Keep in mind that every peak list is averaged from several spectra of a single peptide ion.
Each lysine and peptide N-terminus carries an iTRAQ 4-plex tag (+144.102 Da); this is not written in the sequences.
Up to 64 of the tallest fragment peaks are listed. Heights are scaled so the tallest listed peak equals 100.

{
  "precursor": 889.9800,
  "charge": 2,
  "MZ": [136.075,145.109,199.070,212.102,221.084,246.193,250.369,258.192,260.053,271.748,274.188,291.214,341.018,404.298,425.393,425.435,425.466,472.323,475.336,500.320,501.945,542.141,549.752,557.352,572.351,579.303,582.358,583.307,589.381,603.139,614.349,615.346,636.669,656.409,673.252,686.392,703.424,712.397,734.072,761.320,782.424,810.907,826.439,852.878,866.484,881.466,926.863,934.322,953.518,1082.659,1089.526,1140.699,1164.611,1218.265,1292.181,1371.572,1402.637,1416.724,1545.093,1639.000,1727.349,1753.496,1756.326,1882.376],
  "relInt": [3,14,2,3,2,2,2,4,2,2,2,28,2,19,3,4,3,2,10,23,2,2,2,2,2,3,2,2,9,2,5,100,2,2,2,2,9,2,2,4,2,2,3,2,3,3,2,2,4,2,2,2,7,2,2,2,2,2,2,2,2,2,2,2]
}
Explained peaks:
mz,ion
291.214,y1+ +K
404.298,y2+ +L
475.336,y3+ +A
589.381,y4+ +N
703.424,y5+ +N
866.484,y6+ +Y
953.518,y7+ +S
1164.611,y9+ +PN
258.192,b1+ +I
500.320,b3+ +LE
615.346,b4+ +D
712.397,b5+ +P
826.439,b6+ +N
274.188,y1-NH3+
572.351,y4-NH3+
686.392,y5-NH3+
472.323,a3+
881.466,p-NH3++
212.102,internal PN
136.075,immonium Y
145.109,cleaved tag
Leading candidate: ILEDPNSYNNALK (confidence 99%)
Formula: C73[13C]6H127N19[15N]2O25
Calculated mass: 1777.9454 Da
Matched intensity: 72%
Order not shown by the fragments: L2-E3

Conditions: The sample was obtained from Plasmodium falciparum. The method of fragmentation was HCD.